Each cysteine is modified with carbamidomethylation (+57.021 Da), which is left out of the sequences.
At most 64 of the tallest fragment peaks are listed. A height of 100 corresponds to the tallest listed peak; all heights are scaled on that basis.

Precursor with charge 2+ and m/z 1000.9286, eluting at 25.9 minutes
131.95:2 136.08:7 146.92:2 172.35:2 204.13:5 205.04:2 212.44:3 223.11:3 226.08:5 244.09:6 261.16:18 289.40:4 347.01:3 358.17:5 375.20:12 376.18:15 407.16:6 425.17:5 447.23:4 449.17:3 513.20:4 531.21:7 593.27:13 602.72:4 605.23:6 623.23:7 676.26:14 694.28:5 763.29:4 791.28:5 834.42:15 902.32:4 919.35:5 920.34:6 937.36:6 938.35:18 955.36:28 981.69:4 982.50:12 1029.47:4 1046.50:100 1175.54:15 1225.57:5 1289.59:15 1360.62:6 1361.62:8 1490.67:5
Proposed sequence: SSSYSEANEPDLQM[+15.9949]ANGGK
ID confidence: firm, 99%
Alternatives: none
Calculated monoisotopic mass: 1999.8429 Da; Intensity explained: 68%; Cleavages seen: 10 of 18; Source protein: Disabled homolog 2-interacting protein (DAB2IP, Q5VWQ8)
Assignments: 136.08 imm(Y); 204.13 y(2); 244.09 b(3)-H2O; 261.16 y(3); 358.17 y(4)-NH3; 375.20 y(4); 407.16 b(4)-H2O; 425.17 b(4); 593.27 y(6); 623.23 b(6)-H2O; 694.28 b(7)-H2O; 834.42 y(8); 937.36 b(9)-H2O; 955.36 b(9); 982.50 y(10)-CH4SO; 1029.47 y(10)-NH3; 1046.50 y(10); 1175.54 y(11); 1289.59 y(12); 1360.62 y(13); 1361.62 y(13) iso1

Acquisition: Source organism: Homo sapiens. The proteins were cleaved with trypsin. Acquired with HCD fragmentation.